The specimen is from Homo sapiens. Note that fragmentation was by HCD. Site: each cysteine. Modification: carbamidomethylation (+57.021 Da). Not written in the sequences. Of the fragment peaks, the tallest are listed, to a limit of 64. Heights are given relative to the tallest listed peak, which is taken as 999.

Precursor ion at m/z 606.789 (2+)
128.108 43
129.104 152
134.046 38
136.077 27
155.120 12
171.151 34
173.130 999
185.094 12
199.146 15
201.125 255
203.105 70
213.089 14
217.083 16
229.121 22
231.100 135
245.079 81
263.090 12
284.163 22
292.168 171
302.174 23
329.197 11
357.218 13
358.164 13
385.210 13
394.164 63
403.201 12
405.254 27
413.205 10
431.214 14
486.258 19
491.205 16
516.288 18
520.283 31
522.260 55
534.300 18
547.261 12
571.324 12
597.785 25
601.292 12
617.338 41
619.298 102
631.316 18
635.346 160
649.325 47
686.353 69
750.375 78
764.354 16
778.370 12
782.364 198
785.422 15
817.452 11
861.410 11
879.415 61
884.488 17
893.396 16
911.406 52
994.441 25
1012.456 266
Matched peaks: 134.05 is y1; 263.09 is y2; 491.21 is y4; 619.30 is y5; 782.36 is y6; 911.41 is y7; 1012.46 is y8; 201.13 is b2; 302.17 is b3; 431.21 is b4; 245.08 is y2-H2O; 601.29 is y5-H2O; 764.35 is y6-H2O; 893.40 is y7-H2O; 994.44 is y8-H2O; 547.26 is y9-H2O²⁺; 284.16 is b3-H2O; 413.21 is b4-H2O; 817.45 is b7-H2O; 173.13 is a2; 597.79 is parent-H2O²⁺; 203.11 is int(TE-CO); 213.09 is int(TE-H2O); 229.12 is int(ID); 231.10 is int(TE); 292.17 is int(YK); 357.22 is int(KID); 358.16 is int(IDE); 394.16 is int(TEY); 405.25 is int(YKI); 486.26 is int(KIDE); 520.28 is int(YKID); 522.26 is int(TEYK); 534.30 is int(EYKI); 136.08 is Imm-Y
Candidates:
1. TVTEYKIDED | 99%
Molecular formula: C52H81N11O22
Calculated monoisotopic mass: 1211.5558 Da
Bond coverage: 7 of 9
Source protein: Eukaryotic translation initiation factor 3 subunit G (EIF3G, O75821)
Residues: 66-75
Protein's organism: Homo sapiens
Measured neutral mass: 1211.563 Da
Order not shown by the fragments: T1-V2, I7-D8